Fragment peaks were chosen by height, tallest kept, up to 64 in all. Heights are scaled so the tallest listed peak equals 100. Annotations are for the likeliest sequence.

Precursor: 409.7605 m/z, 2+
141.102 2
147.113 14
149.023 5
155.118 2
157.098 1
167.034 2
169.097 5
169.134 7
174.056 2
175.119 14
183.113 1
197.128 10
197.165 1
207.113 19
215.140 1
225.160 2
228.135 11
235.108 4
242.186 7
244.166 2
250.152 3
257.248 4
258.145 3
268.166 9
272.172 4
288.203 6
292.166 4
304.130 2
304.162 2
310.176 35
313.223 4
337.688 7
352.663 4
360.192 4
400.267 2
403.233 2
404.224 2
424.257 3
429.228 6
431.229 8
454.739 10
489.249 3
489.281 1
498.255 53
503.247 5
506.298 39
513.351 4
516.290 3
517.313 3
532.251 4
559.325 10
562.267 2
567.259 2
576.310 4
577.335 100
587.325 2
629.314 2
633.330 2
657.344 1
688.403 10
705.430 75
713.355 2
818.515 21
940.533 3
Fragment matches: 141.102 = internal-AP-CO; 147.113 = y1; 169.097 = internal-AP; 197.128 = b4-NH3^2; 225.160 = b2-NH3; 242.186 = b2; 268.166 = internal-APV; 292.166 = y2-H2O; 310.176 = y2; 313.223 = b3; 360.192 = internal-PVY; 431.229 = internal-APVY; 506.298 = y4; 577.335 = y5; 688.403 = y6-NH3; 705.430 = y6; 818.515 = p
Leading candidate: IKAPVYK (confidence 0.99)
Mods: none
Theoretical neutral mass: 817.5062 Da
Bond coverage: 5 of 6
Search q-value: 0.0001
Protein: Phenylalanine--tRNA ligase beta subunit (Farsb, Q9WUA2)
Order not shown by the fragments: P4-V5

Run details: Organism: Mus musculus. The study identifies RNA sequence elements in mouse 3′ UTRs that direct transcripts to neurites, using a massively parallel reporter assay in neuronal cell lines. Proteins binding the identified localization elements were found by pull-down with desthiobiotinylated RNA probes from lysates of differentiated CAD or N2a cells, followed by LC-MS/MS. The sample: material: RNA pull-down eluate from differentiated neuronal cell lysate; extract: desthiobiotinylated RNA affinity purification. Proteolysis: trypsin. Instrument of acquisition: Q Exactive HF. Fragment peaks have been charge-reduced to 1+ wherever their charge could be determined.